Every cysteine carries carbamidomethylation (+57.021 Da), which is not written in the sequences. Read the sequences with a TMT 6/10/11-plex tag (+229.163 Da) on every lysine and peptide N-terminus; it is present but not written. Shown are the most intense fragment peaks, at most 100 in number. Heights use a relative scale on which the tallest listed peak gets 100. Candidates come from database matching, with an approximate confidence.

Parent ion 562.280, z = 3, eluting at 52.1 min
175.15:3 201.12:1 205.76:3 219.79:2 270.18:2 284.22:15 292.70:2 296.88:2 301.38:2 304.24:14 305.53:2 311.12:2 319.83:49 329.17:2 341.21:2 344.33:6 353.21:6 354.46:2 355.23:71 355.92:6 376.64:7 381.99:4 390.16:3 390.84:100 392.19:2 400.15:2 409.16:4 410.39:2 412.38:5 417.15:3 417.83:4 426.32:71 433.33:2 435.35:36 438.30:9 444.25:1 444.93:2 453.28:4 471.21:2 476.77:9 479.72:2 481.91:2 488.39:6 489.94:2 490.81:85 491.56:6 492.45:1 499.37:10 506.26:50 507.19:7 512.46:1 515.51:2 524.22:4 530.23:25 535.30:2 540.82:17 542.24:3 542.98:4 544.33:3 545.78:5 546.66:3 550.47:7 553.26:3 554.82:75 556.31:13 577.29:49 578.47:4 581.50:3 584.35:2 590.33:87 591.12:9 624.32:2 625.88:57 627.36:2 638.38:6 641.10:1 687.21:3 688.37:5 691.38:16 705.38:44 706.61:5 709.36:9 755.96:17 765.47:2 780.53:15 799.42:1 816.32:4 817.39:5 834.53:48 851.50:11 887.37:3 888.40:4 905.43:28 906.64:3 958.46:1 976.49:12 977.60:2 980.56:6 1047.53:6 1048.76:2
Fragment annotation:
390.84 b6²⁺
590.33 b10²⁺
490.81 b8²⁺
554.82 b9²⁺
355.23 b5²⁺
426.32 b7²⁺
625.88 b11²⁺
506.26 y4
577.29 y5
319.83 b4²⁺
834.53 y7
705.38 y6
435.35 y3
905.43 y8
755.96 b13²⁺
691.38 b12²⁺ or b5-H2O
780.53 b6
284.22 b3²⁺
304.24 y2
556.31 parent-H2O³⁺
976.49 y9
851.50 b7
709.36 b5
438.30 b2
507.19 y4 isotope
980.56 b8
353.21 y6²⁺
638.38 b4
1047.53 y10
688.37 y6-NH3
817.39 y7-NH3
453.28 y8²⁺
578.47 y5 isotope
175.15 y1
977.60 y9 isotope
Likeliest peptide: AHEAAAAEQAAMER
Probability: 99%
Mods: only the fixed ones; Chemical formula: C66[13C]4H114N21[15N]O24S; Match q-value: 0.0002; Measured neutral mass: 1683.818 Da; Stretches of unproven order: A1-H2

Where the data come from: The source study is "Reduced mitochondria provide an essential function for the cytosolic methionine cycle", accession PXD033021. Sample source (organism): Paratrimastix pyriformis. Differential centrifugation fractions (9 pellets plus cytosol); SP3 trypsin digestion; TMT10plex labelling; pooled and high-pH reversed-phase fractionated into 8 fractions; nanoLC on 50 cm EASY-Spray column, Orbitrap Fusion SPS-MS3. Sample details: material: cells; tmt channels: differential centrifugation subcellular fractions (LOPIT). Proteins were cut into peptides with trypsin. The mass spectrometer used was Orbitrap Fusion, with CID as the fragmentation method. Expect fragment mass errors of up to 0.5 m/z.